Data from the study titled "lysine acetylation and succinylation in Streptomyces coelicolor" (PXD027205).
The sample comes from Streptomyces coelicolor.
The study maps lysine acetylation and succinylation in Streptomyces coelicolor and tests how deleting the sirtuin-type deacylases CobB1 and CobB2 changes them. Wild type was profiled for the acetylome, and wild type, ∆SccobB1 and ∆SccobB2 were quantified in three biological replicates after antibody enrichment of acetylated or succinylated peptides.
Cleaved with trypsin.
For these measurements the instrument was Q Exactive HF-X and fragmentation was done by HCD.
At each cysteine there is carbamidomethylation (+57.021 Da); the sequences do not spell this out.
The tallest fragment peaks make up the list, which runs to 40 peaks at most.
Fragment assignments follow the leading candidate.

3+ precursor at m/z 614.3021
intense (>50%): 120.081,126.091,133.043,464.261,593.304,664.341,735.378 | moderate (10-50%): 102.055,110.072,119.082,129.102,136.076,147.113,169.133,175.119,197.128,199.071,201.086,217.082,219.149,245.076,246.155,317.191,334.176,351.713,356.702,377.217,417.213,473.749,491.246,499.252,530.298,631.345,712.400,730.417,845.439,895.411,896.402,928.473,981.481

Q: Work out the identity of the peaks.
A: [(175.12, "y1 +R"), (246.16, "y2 +A"), (317.19, "y3 +A"), (464.26, "y4 +F"), (593.30, "y5 +E"), (664.34, "y6 +A"), (735.38, "y7 +A"), (895.41, "y8 +C"), (197.13, "b2 +PV"), (530.30, "b4 +YK(+42.01)"), (631.35, "b5 +T"), (730.42, "b6 +V"), (845.44, "b7 +D"), (473.75, "b8(2+) +T"), (712.40, "b6-H2O"), (356.70, "b6-H2O(2+)"), (928.47, "b8-H2O"), (169.13, "a2"), (199.07, "internal DT-H2O"), (201.09, "internal AE"), (217.08, "internal DT"), (334.18, "internal YK(+42.01)"), (102.06, "imm(E)"), (120.08, "imm(F)"), (126.09, "imm(K(ac)-NH3)"), (133.04, "imm(C(cam))"), (136.08, "imm(Y)")]

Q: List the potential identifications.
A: PVYK(+42.01)TVDTCAAEFAAR, probability 0.99

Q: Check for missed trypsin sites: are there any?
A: The peptide contains none.

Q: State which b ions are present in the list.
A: b2, b4, b5, b6, b7 and b8.

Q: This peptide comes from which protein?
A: Carbamoyl phosphate synthase large chain (carB, Q9KXR6), residues 524 to 539.

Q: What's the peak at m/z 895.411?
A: m/z 895.411 is assigned as y8, that is, the last 8 residues (CAAEFAAR), charge 1+.